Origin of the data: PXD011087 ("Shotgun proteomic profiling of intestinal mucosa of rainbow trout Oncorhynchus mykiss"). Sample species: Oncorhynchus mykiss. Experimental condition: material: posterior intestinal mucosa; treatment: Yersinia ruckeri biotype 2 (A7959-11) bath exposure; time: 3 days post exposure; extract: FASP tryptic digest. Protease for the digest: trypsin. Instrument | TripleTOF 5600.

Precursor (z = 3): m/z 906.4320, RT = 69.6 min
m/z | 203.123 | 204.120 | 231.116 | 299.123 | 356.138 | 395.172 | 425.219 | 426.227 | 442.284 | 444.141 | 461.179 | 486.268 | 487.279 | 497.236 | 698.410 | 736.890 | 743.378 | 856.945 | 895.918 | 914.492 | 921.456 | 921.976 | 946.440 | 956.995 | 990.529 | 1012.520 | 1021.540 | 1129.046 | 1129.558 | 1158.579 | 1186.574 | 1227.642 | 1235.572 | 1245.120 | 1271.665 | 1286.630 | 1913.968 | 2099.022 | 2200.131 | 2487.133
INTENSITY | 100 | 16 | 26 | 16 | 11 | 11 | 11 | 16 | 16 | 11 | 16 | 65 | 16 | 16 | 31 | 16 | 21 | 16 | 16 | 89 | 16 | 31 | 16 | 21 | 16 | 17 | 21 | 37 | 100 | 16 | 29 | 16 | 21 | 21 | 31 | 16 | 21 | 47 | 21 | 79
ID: MVDDGTGEAEVWRLEDSELVPVDR, probability 99%
Mods: none
Molecular formula: C115H181N31O43S
Calculated monoisotopic mass: 2716.2650 Da
Share of listed intensity explained: 59%
Cleavages seen: 13 of 23
Neutral mass: 2716.274 Da
Residues whose order the peaks leave open: M1-V2, G7-E8, V11-R13, E15-D16, S17-E18, L19-V20, P21-R24
Fragment annotation: y4 at 486.268 | y6 at 698.410 | y8 at 914.492 | y10 at 1158.579 | y11 at 1271.665 | y14++ at 856.945 | y15++ at 921.456 | y16++ at 956.995 | y18 at 2099.022 | y19 at 2200.131 | y20++ at 1129.046 | y21++ at 1186.574 | y22 at 2487.133 | b2 at 231.116 | y17-H2O++ at 1012.520 | y22-NH3++ at 1235.572 | a2 at 203.123